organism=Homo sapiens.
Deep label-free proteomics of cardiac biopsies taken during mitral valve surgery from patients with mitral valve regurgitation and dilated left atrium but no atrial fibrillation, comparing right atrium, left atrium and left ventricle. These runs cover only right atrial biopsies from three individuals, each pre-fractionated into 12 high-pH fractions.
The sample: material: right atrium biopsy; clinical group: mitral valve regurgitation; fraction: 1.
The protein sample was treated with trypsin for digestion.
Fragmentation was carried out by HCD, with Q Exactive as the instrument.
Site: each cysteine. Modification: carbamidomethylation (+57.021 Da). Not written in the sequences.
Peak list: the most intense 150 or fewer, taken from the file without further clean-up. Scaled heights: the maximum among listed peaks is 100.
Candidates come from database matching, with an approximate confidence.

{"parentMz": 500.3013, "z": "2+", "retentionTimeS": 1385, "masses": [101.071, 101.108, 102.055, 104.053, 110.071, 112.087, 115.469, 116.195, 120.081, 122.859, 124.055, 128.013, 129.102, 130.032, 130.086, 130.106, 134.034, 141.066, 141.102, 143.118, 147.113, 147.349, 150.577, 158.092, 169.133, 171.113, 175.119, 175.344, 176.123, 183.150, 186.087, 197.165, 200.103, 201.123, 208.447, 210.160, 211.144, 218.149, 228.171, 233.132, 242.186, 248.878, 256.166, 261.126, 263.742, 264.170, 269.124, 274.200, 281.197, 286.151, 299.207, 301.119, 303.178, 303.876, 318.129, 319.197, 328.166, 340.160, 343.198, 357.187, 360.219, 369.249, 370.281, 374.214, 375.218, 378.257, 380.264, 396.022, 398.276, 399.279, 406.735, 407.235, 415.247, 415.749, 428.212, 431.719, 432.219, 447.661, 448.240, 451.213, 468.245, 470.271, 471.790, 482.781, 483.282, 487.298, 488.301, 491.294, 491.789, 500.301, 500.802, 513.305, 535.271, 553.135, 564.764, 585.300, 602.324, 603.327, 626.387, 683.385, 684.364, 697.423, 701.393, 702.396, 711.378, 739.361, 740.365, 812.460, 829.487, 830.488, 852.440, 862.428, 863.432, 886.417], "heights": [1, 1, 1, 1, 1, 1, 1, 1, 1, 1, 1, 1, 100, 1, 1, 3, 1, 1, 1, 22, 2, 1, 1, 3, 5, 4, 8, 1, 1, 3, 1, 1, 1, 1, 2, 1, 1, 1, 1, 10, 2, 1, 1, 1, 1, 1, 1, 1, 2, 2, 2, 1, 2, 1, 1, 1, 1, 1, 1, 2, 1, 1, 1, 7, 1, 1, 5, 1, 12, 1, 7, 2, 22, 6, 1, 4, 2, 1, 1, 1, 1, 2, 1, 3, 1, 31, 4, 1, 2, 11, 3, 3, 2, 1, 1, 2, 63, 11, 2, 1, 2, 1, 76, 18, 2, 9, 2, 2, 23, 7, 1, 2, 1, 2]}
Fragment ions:
  175.119 y1 +R
  303.178 y2 +Q
  374.214 y3 +A
  487.298 y4 +L
  602.324 y5 +D
  701.393 y6 +V
  829.487 y7 +K
  415.247 y7²⁺
  471.790 y8²⁺ +L
  171.113 b2 +GL
  299.207 b3 +K
  398.276 b4 +V
  513.305 b5 +D
  626.387 b6 +L
  697.423 b7 +A
  158.092 y1-NH3
  286.151 y2-NH3
  357.187 y3-NH3
  470.271 y4-NH3
  585.300 y5-NH3
  683.385 y6-H2O
  684.364 y6-NH3
  812.460 y7-NH3
  406.735 y7-NH3²⁺
  281.197 b3-H2O
  380.264 b4-H2O
  143.118 a2
  370.281 a4
  491.294 precursor-H2O²⁺
  491.789 precursor-NH3²⁺
  500.301 precursor²⁺
  200.103 int. AQ
  228.171 int. KV
  242.186 int. LK
  343.198 int. KVD
  428.212 int. DLAQ
  101.071 imm Q
  101.108 imm K
  112.087 imm R-NH3
  176.123 y1 13C
  375.218 y3 13C
  399.279 b4 13C
  407.235 y7-NH3²⁺ 13C
  415.749 y7²⁺ 13C
  488.301 y4 13C
  500.802 precursor²⁺ 13C
  603.327 y5 13C
  702.396 y6 13C
  830.488 y7 13C
Likeliest peptide: GLKVDLAQR
Estimated probability: 99%
Modifications: none
Error: +0.8 ppm
Share of listed intensity explained: 68%
Backbone bonds with an ion: 8 of 8
Source protein: Heterogeneous nuclear ribonucleoprotein U-like protein 2 (HNRNPUL2, Q1KMD3)
Species: Homo sapiens
Residues the ladder does not order: none